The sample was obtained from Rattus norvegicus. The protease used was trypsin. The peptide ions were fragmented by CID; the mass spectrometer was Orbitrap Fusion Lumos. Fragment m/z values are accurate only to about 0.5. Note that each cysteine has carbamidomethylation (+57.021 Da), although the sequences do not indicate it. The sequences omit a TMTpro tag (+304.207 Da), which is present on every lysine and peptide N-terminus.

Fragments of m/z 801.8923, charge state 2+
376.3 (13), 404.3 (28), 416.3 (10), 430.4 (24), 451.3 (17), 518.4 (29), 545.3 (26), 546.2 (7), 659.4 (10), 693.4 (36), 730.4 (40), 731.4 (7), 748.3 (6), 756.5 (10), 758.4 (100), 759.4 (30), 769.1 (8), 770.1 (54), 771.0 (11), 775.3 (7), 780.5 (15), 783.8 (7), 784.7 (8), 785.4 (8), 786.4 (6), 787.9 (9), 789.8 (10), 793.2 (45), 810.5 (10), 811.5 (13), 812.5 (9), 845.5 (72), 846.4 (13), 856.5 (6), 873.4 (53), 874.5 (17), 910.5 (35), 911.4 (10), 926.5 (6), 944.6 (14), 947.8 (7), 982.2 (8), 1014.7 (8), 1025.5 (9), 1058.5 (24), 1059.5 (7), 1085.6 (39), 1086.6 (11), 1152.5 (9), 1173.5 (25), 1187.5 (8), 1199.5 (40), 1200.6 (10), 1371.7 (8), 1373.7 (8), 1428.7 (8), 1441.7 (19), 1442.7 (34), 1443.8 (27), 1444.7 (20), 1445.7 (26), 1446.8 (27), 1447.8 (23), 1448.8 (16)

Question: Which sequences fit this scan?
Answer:
1. CLDYSDDALAR	99%

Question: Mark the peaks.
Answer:
793.2	parent-H2O++
730.4	y7-NH3+
693.4	b3+
910.5	y8+
545.3	y5+
1173.5	b7+
430.4	y4+
1058.5	b6+
911.4	y8+ M+1
1025.5	y9+
1428.7	b10+
731.4	y7-NH3+ M+1
1059.5	b6+ M+1
546.2	y5+ M+1
856.5	b4+
926.5	b5-NH3+